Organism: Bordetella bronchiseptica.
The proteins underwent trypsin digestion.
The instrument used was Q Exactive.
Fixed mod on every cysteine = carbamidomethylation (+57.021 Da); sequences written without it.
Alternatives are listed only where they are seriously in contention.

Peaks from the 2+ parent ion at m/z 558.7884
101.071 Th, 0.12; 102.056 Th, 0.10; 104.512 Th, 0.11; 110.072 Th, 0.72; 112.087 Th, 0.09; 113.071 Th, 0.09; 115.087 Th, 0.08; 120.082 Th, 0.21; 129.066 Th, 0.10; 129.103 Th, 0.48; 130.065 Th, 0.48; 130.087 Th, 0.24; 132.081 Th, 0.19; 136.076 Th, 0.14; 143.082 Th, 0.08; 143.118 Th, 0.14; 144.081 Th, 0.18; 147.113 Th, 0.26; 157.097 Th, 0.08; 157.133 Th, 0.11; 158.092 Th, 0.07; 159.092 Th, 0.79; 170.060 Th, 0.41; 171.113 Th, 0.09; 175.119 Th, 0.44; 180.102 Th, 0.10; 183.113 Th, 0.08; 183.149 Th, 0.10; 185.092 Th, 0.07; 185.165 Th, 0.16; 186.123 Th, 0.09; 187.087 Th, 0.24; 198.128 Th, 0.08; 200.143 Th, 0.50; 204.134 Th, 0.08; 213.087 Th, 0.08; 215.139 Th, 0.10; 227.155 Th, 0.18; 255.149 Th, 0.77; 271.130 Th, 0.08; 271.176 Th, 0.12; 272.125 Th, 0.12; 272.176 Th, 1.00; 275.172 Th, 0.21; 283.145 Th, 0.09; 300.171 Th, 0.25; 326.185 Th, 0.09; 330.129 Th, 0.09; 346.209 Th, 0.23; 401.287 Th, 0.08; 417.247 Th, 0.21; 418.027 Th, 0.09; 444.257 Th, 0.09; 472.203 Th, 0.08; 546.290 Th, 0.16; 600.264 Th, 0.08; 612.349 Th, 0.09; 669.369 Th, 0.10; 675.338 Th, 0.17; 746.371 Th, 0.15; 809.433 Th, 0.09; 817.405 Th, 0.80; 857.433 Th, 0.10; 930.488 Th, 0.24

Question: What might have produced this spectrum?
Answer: WLAAEEAAGAK
Est. probability: 0.99

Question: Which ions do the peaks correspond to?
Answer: 147.113 (y1), 275.172 (y3), 346.209 (y4), 417.247 (y5), 546.290 (y6), 675.338 (y7), 746.371 (y8), 817.405 (y9), 930.488 (y10), 300.171 (b2), 129.103 (y1-H2O), 130.087 (y1-NH3), 272.176 (a2), 272.125 (int. AAE), 330.129 (int. AEE), 102.056 (imm E), 159.092 (imm W)

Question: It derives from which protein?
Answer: H-NS histone family protein (L490_1724, A0ABR4RFV6), residues 105 to 115.

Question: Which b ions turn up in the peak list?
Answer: b2.